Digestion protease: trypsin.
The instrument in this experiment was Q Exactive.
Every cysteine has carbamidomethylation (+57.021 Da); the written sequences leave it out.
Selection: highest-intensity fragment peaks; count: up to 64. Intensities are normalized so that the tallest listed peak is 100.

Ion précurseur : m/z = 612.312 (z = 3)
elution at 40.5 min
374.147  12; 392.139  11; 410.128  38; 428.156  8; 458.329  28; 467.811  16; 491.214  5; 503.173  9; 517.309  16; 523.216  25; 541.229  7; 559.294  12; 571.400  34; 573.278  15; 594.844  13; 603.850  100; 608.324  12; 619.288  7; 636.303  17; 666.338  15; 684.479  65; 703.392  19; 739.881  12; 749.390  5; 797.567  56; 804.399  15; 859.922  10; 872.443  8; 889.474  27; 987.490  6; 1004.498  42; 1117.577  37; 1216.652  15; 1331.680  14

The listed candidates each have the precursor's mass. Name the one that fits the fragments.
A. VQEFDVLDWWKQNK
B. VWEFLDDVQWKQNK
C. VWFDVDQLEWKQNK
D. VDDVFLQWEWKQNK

A, that is, VQEFDVLDWWKQNK. Ion types: b and y; matched: 11 for A, 2 for B, 2 for C and 2 for D.

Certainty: 0.99
Annotated peaks:
* 491.21 = internal-EFDV
* 517.31 = y_4
* 559.29 = y_8++
* 666.34 = y_10++
* 703.39 = y_5
* 739.88 = y_11++
* 804.40 = y_12++
* 859.92 = y_13-NH3++
* 872.44 = y_6-NH3
* 889.47 = y_6
* 1004.50 = y_7
* 1117.58 = y_8
* 1216.65 = y_9
* 1331.68 = y_10